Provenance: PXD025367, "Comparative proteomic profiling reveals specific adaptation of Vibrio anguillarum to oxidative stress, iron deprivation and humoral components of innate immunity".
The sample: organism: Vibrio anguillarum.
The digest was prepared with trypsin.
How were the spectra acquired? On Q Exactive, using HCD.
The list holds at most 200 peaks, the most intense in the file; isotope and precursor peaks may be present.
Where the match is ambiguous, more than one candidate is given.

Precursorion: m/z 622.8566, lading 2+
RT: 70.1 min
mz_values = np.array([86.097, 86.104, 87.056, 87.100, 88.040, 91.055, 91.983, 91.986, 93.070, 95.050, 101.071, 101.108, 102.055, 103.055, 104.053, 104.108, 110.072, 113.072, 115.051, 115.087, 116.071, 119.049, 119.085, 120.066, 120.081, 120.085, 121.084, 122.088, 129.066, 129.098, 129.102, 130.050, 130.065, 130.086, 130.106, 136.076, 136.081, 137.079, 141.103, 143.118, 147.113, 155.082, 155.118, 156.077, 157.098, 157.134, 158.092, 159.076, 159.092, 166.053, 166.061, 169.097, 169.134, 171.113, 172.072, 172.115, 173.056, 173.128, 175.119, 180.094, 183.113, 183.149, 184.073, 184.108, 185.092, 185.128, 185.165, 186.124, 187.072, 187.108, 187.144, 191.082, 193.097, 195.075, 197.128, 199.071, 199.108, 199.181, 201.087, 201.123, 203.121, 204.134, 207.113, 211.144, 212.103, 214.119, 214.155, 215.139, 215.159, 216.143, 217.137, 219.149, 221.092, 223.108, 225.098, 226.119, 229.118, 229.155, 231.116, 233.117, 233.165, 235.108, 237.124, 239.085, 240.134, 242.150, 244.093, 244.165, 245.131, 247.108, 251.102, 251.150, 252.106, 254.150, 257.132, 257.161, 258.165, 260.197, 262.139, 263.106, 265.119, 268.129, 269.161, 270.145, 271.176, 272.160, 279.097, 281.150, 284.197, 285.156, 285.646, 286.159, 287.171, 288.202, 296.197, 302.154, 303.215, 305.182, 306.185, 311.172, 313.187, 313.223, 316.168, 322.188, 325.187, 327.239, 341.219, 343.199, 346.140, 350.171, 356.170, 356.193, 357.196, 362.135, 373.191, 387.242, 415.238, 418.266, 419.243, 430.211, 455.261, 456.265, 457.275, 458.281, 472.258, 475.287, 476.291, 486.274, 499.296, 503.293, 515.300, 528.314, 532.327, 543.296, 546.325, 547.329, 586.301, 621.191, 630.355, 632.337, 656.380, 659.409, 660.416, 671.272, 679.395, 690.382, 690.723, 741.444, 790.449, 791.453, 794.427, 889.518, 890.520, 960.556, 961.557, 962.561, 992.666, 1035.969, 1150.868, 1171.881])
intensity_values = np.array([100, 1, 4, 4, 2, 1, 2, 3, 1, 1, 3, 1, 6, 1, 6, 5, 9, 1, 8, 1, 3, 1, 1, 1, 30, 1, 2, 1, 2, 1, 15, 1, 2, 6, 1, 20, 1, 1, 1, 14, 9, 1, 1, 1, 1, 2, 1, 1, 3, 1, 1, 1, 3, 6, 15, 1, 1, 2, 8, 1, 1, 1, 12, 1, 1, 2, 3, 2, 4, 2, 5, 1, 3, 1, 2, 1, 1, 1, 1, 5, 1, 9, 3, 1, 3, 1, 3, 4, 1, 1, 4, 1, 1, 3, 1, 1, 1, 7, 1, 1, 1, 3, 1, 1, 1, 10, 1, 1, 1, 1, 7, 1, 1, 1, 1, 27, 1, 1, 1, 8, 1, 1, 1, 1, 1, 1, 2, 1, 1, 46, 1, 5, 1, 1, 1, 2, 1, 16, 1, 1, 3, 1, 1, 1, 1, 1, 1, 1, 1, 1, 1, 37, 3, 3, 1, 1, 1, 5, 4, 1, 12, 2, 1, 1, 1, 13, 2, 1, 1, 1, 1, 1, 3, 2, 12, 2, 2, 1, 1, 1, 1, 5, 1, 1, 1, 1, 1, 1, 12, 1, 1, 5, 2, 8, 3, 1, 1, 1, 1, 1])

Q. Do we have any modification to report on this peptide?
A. The answer is yes: carbamylation on the N-terminus.

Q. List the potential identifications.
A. (carb)-AGIAVMLAGLTGK
Confidence: strong
Not ruled out: none in contention

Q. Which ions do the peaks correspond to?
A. 86.097 = immonium L/I | 87.056 = a1 | 87.100 = immonium L/I 13C | 101.071 = int. AG-CO | 101.108 = immonium K | 104.053 = immonium M | 115.051 = b1 | 129.066 = int. AG | 129.102 = y1-H2O | 130.086 = y1-NH3 | 143.118 = int. GI-CO | 147.113 = y1 | 157.134 = int. IA-CO | 159.076 = int. TG | 171.113 = int. GI | 172.072 = b2 | 172.115 = int. GI 13C | 185.128 = int. IA | 186.124 = y2-H2O | 187.108 = y2-NH3 | 187.144 = int. LT-CO | 197.128 = int. LT-H2O | 203.121 = int. VM-CO | 204.134 = y2 | 215.139 = int. LT | 216.143 = int. LT 13C | 217.137 = int. ML-CO | 231.116 = int. VM | 242.150 = int. GIA | 245.131 = int. ML | 254.150 = int. GLT-H2O | 257.161 = a3 | 258.165 = a3 13C | 272.160 = int. GLT | 284.197 = int. IAV | 285.156 = b3 | 286.159 = b3 13C | 287.171 = y3-H2O | 302.154 = int. AVM | 305.182 = y3 | 306.185 = y3 13C | 316.168 = int. MLA | 341.219 = int. GIAV | 343.199 = int. AGLT | 356.193 = b4 | 357.196 = b4 13C | 373.191 = int. MLAG | 415.238 = int. IAVM | 418.266 = y4 | 455.261 = b5 | 456.265 = b5 13C | 457.275 = y5-H2O | 475.287 = y5 | 476.291 = y5 13C | 528.314 = y6-H2O | 546.325 = y6 | 547.329 = y6 13C | 586.301 = b6 | 659.409 = y7 | 660.416 = y7 13C | 790.449 = y8 | 791.453 = y8 13C | 889.518 = y9 | 890.520 = y9 13C | 960.556 = y10 | 961.557 = y10 13C | 962.561 = y10 13C2